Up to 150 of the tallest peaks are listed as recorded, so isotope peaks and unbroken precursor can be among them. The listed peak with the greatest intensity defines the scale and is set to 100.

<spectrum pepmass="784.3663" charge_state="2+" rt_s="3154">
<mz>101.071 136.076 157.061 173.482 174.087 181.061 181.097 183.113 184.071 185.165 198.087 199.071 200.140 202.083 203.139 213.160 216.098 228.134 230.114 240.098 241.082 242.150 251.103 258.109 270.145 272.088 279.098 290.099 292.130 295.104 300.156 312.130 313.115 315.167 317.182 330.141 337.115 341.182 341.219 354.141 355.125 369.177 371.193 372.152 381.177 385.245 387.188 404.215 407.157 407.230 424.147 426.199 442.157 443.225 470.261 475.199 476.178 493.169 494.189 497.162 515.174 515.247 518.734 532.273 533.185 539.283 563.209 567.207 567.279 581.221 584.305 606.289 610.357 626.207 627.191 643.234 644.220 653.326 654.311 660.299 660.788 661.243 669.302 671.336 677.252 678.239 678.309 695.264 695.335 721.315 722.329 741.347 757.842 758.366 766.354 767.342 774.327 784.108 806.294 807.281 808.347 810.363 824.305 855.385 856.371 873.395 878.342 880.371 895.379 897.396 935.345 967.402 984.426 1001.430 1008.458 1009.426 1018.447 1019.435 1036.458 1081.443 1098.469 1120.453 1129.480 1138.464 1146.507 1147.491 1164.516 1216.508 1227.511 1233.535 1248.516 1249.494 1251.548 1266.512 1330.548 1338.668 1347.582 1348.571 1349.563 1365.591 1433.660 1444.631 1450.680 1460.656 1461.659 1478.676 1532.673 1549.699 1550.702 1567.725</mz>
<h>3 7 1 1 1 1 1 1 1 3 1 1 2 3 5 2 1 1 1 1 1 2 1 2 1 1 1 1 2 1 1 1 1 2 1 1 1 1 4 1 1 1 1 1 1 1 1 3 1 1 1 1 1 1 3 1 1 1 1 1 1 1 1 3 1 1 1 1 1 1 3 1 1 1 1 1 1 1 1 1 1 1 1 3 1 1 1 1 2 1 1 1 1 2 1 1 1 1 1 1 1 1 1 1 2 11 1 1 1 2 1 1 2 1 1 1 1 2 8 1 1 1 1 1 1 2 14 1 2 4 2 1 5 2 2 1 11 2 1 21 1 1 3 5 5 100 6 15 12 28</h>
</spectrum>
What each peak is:
203.14 → y2
317.18 → y3
404.22 → y4
532.27 → y5
695.34 → y6
810.36 → y7
897.40 → y8
984.43 → y9
1098.47 → y10
1227.51 → y11
213.16 → b2
341.22 → b3
470.26 → b4
584.31 → b5
671.34 → b6
758.37 → b7
873.40 → b8
1036.46 → b9
1164.52 → b10
1251.55 → b11
1365.59 → b12
1478.68 → b13
300.16 → y3-NH3
387.19 → y4-NH3
515.25 → y5-NH3
678.31 → y6-NH3
880.37 → y8-NH3
967.40 → y9-NH3
1081.44 → y10-NH3
567.28 → b5-NH3
653.33 → b6-H2O
654.31 → b6-NH3
741.35 → b7-NH3
855.39 → b8-H2O
856.37 → b8-NH3
1018.45 → b9-H2O
1019.44 → b9-NH3
1146.51 → b10-H2O
1147.49 → b10-NH3
1233.54 → b11-H2O
1347.58 → b12-H2O
1460.66 → b13-H2O
185.17 → a2
1008.46 → a9
1450.68 → a13
1567.73 → prec
174.09 → internal NS-CO
184.07 → internal NS-H2O
198.09 → internal QS-H2O
200.14 → internal NL-CO
202.08 → internal NS
216.10 → internal QS
228.13 → internal NL
230.11 → internal QE-CO
240.10 → internal QE-H2O
242.15 → internal LQ
251.10 → internal DY-CO
258.11 → internal QE
272.09 → internal SSD-H2O
279.10 → internal DY
290.10 → internal SSD
292.13 → internal YQ
312.13 → internal QSN-H2O
315.17 → internal SNL
330.14 → internal QSN
354.14 → internal QEN-H2O
371.19 → internal LQE
372.15 → internal QEN
407.16 → internal DYQ
443.23 → internal QSNL
494.19 → internal SDYQ
101.07 → imm. Q
136.08 → imm. Y
1461.66 → b13-H2O iso1
Candidate: VLQENSSDYQSNLA (confidence 99%)
Theoretical neutral mass: 1566.7162 Da | Error: +1.2 ppm | Explained intensity: 78% | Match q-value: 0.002 | Source protein: Heterogeneous nuclear ribonucleoprotein H2 (HNRNPH2, P55795) | Protein positions: 436-449 | Precursor neutral mass: 1566.718 Da | Stretches of unproven order: V1-L2

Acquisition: organism=Homo sapiens. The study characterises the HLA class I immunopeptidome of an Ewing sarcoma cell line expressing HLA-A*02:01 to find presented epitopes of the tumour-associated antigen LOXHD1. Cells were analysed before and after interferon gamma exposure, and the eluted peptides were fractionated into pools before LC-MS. Experimental condition: run type: fraction series; strain: SK-N-MC expressing HLA-A*02:01; material: cells; health: Ewing sarcoma; treatment: untreated; extract: HLA class I peptides (bb7.2 immunoprecipitation); fraction: 3. Protease digestion: not performed. Measured on Orbitrap Fusion.